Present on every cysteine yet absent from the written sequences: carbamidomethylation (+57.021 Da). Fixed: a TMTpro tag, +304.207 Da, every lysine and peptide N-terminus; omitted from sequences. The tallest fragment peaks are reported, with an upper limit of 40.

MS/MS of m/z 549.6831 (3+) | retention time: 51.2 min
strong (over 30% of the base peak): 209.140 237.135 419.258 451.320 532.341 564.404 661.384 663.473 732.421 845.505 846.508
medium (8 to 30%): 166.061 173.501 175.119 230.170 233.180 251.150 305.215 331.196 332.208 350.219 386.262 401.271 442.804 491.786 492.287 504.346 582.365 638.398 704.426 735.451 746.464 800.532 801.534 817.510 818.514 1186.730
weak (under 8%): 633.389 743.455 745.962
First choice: RPGALLPPGPVLR
Estimated confidence: 90%
Mods: only the fixed ones; Mass error: -2.5 ppm; Explained intensity: 9%; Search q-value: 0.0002; Taxon: Rattus norvegicus; Observed mass: 1646.027 Da; Residues whose order the peaks leave open: P2-L6, P8-G9, P10-L12
Marked peaks:
175.12: y1
305.22: tag ion
582.37: b9^2
638.40: y6
735.45: y7
1186.73: y12

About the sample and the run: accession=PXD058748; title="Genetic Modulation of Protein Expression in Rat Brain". Biological source: Rattus norvegicus. Sample conditions: material: whole brain. Peptides were produced with trypsin as the protease. Instrument and fragmentation method: Orbitrap Fusion, HCD.